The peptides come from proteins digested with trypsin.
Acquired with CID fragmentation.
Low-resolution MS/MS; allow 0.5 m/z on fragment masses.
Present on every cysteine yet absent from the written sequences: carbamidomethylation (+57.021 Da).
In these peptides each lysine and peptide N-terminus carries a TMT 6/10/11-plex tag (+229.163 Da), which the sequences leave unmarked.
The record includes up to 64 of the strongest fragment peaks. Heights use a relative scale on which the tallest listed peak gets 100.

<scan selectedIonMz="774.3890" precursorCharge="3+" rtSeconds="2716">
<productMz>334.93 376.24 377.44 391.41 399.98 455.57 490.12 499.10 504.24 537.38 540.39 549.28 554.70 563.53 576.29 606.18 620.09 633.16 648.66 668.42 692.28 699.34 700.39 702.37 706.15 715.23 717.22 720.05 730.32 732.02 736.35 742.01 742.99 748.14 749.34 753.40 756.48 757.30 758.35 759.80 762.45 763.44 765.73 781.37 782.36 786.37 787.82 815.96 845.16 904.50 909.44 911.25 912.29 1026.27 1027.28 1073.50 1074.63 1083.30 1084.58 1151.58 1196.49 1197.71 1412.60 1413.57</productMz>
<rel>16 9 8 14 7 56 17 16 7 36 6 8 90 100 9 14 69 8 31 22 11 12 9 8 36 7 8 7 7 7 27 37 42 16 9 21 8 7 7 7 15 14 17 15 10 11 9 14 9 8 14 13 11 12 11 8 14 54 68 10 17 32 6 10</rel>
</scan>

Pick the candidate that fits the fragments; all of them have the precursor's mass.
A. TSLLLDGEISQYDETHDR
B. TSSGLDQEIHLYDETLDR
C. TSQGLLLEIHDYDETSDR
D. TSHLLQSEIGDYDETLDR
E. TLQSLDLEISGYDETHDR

Best fit: D

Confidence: confident, 99%
Fragment annotation: 334.93 b4^2; 391.41 b5^2; 455.57 b6^2; 504.24 y4; 563.53 b8^2; 620.09 b9^2; 633.16 y5; 648.66 b10^2; 668.42 b4; 706.15 b11^2; 730.32 y6-H2O; 748.14 y6; 753.40 a5; 781.37 b5; 787.82 b12^2; 845.16 b13^2; 909.44 b6 or b14^2; 911.25 y7; 1026.27 y8; 1083.30 y9; 1196.49 y10; 1412.60 y12